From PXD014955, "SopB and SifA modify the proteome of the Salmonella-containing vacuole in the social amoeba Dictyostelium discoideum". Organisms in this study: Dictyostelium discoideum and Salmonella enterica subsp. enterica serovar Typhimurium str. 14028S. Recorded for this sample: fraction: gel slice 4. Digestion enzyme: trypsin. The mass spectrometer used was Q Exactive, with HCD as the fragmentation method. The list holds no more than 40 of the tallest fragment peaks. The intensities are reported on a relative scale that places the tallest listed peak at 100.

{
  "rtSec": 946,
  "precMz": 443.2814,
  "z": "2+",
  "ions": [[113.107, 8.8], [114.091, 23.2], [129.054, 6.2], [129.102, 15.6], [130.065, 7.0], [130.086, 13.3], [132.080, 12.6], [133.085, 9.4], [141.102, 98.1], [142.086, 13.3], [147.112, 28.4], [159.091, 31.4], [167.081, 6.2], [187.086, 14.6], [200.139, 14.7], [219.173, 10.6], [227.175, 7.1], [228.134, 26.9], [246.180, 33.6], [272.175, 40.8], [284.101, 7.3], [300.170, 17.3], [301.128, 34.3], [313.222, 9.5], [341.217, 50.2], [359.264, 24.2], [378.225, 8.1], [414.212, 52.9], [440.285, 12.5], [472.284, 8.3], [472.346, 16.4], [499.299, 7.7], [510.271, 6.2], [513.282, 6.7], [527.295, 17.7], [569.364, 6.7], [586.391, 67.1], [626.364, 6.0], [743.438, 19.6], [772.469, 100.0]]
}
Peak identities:
147.11 → y1
246.18 → y2
359.26 → y3
472.35 → y4
586.39 → y5
772.47 → y6
300.17 → b2
414.21 → b3
527.30 → b4
129.10 → y1-18
130.09 → y1-17
569.36 → y5-17
378.23 → y6-17(2+)
510.27 → b4-17
272.18 → a2
499.30 → a4
200.14 → int. NL-28
227.18 → int. LL
228.13 → int. NL
301.13 → int. WN
341.22 → int. NLL
440.29 → int. NLLV
159.09 → W immonium
Call: IWNLLVK
Conf.: firm
Next best: none
Modifications: none | Error: -0.1 ppm | Explained intensity: 70% | Bonds covered: 6 of 6 | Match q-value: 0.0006 | Source protein: Protein DD3-3 (DD3-3, Q58A42) | Residues: 390-396 | Taxon: Dictyostelium discoideum | Neutral mass: 884.548 Da | Order not shown by the fragments: none